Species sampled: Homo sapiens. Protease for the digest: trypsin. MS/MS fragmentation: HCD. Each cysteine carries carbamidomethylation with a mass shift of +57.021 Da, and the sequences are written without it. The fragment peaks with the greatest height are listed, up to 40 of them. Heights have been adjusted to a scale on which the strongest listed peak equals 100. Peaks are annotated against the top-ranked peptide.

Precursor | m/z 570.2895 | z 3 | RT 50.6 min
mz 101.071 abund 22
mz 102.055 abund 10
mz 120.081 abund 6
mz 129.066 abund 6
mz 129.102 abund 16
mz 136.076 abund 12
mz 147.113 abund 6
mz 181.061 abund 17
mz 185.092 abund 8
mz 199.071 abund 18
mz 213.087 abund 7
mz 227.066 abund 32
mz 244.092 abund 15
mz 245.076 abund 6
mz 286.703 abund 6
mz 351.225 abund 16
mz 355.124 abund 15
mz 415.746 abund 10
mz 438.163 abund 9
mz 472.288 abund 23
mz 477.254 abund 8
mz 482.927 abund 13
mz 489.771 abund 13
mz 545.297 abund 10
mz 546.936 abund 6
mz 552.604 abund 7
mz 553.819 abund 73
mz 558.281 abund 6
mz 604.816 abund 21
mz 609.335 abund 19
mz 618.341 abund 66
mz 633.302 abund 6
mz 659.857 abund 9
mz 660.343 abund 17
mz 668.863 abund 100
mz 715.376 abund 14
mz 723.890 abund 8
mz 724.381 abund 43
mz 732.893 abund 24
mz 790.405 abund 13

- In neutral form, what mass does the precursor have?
  M = (m/z − 1.00728) × 3 = 1707.847 Da.

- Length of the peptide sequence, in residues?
  13 residues.

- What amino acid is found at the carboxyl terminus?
  Lysine, K.

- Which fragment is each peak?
  y1 (147.11); y4++ (286.70); y5++ (351.23); y6++ (415.75); y7++ (472.29); y8++ (553.82); y9++ (618.34); y10++ (668.86); y11++ (732.89); y12++ (790.41); b2 (245.08); y1-H2O (129.10); y9-H2O++ (609.34); y10-H2O++ (659.86); y11-H2O++ (723.89); y11-NH3++ (724.38); b2-H2O (227.07); b3-H2O (355.12); a1 (102.06); internal DQ (244.09); immonium Q (101.07); immonium Y (136.08)

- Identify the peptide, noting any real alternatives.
  EDQTEYLEERRIK [0.99]